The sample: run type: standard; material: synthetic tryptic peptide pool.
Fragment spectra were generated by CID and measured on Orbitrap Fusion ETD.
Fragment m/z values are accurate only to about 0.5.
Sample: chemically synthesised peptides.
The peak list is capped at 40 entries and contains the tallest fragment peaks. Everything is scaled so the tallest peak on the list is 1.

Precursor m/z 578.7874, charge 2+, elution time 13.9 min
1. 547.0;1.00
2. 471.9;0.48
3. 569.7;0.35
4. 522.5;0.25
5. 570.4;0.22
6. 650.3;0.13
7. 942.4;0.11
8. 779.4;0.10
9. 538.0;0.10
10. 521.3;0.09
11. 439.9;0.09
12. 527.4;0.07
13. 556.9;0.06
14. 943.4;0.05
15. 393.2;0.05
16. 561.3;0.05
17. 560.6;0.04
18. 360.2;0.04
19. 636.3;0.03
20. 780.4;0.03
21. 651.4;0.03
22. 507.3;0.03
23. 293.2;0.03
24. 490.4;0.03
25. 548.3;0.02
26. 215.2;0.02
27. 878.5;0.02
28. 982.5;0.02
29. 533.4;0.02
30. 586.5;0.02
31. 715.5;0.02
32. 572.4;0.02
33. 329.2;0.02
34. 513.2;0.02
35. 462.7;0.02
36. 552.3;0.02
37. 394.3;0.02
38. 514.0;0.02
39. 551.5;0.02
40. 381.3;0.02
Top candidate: LTYEEKM(ox)AR
Assignment confidence: 0.99
PTMs: oxidation on M7 | Molecular formula: C49H81N13O17S | Calculated mass: 1155.5594 Da | Share of listed intensity explained: 49% | Bonds covered: 7 of 8 | Neutral mass: 1155.560 Da | Residues whose order the peaks leave open: M7-A8
Fragment ions: {"y3": 393.2, "y4": 521.3, "y5": 650.3, "y6": 779.4, "y7": 942.4, "y7++": 471.9, "y8++": 522.5, "b2": 215.2, "b4": 507.3, "b5": 636.3, "b8": 982.5, "b3-H2O": 360.2, "prec-H2O++": 569.7, "y3 isotope": 394.3, "y5 isotope": 651.4, "y6 isotope": 780.4, "y7 isotope": 943.4}